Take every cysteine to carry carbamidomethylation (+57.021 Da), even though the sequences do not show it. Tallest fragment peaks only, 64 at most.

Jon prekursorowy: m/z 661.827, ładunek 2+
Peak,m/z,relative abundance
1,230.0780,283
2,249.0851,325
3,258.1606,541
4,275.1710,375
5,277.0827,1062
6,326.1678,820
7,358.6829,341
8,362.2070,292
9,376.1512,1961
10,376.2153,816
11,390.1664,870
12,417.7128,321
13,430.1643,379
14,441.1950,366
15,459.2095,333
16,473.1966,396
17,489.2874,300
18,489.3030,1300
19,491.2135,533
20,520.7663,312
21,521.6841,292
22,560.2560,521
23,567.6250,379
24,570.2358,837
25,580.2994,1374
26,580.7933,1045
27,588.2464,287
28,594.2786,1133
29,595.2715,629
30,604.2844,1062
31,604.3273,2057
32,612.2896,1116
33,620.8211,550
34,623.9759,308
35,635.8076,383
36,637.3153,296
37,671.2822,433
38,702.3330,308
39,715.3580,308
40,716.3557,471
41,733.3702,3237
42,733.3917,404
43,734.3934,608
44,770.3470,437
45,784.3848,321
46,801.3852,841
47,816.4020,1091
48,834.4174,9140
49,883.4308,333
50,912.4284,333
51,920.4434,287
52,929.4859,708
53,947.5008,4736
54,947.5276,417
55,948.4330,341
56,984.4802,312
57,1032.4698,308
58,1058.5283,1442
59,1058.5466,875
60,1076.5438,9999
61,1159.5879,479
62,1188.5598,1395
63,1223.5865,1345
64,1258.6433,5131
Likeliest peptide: VM(ox)ELTEDLTQK
Chance of being right: 99%
PTMs: oxidation on M2
Elemental formula: C55H95N13O22S
Theoretical neutral mass: 1321.6435 Da
Bonds covered: 9 of 10
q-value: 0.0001
Protein: Apolipoprotein C-I-like (LOC113059715, A0A6P6LKQ6)
Position in protein: 73-83
Order not shown by the fragments: Q10-K11
Matched peaks:
y2 275.1710
internal-M(ox)E 277.0827
b3 376.1512
y3 376.2153
internal-M(ox)EL 390.1664
y7(2+) 417.7128
internal-LTED 459.2095
y4 489.3030
internal-M(ox)ELT 491.2135
y5 604.3273
y10(2+) 612.2896
y6-H2O 715.3580
y6 733.3702
y7-H2O 816.4020
y7 834.4174
y8-H2O 929.4859
y8 947.5008
b9-CH4SO 984.4802
y9-H2O 1058.5283
y9 1076.5438
y10-CH4SO 1159.5879
y10 1223.5865

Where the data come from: The protease here was trypsin. Mass spectrometer used: timsTOF Pro.